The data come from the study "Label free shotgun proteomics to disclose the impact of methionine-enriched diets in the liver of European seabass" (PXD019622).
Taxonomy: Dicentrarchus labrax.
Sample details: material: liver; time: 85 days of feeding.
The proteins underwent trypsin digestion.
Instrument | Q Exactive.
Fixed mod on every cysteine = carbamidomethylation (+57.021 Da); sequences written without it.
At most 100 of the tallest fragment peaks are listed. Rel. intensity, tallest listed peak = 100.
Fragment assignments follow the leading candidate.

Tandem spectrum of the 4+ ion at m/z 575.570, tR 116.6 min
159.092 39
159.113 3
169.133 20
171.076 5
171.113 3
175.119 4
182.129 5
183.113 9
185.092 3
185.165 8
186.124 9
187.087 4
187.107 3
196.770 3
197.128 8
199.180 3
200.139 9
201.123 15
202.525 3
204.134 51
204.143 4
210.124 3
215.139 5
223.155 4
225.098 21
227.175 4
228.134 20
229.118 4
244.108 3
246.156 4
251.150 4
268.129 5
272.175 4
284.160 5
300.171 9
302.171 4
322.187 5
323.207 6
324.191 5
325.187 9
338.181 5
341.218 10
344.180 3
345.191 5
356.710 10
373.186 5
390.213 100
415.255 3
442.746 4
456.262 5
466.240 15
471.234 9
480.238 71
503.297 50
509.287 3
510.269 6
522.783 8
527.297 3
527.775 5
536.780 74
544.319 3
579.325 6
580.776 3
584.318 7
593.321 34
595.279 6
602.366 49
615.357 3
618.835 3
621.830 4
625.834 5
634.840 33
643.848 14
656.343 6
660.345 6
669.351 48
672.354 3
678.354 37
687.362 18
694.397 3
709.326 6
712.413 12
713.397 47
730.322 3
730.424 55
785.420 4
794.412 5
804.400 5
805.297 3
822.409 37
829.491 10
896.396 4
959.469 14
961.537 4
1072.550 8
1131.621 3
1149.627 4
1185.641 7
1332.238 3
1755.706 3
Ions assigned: 204.134 [y2 +GK], 390.213 [y3 +W], 503.297 [y4 +I], 602.366 [y5 +V], 730.424 [y6 +Q], 829.491 [y7 +V], 225.098 [b2 +HS], 338.181 [b3 +L], 466.240 [b4 +Q], 595.279 [b5 +E], 709.326 [b6 +N], 822.409 [b7 +L], 959.469 [b8 +H], 480.238 [b8 2+], 1072.550 [b9 +L], 536.780 [b9 2+], 1185.641 [b10 +I], 593.321 [b10 2+], 643.848 [b11 2+ +T], 687.362 [b12 2+ +S], 785.420 [b14 2+ +PV], 186.124 [y2-H2O], 187.107 [y2-NH3], 373.186 [y3-NH3], 713.397 [y6-NH3], 804.400 [b7-H2O], 471.234 [b8-H2O 2+], 527.775 [b9-H2O 2+], 584.318 [b10-H2O 2+], 634.840 [b11-H2O 2+], 678.354 [b12-H2O 2+], 794.412 [a7], 169.133 [internal PV-CO], 183.113 [internal SL-H2O], 185.092 [internal SP], 197.128 [internal PV], 199.180 [internal LI-CO], 200.139 [internal NL-CO], 201.123 [internal SL], 215.139 [internal IT], 223.155 [internal LH-CO], 227.175 [internal LI], 228.134 [internal NL], 244.108 [internal WG], 251.150 [internal LH], 272.175 [internal IW-CO], 284.160 [internal SPV], 300.171 [internal IW], 302.171 [internal ITS], 325.187 [internal PVQ], 341.218 [internal QVI], 415.255 [internal LITS], 456.262 [internal VIWG], 527.297 [internal QVIW], 159.092 [Imm-W]
Top hit: HSLQENLHLITSPVQVIWGK, 0.99
Modified residues: none
Intensity explained: 81%
Bond coverage: 17 of 19
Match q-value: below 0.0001
Precursor neutral mass: 2298.251 Da
Order not fixed by the main ion series: H1-S2, G19-K20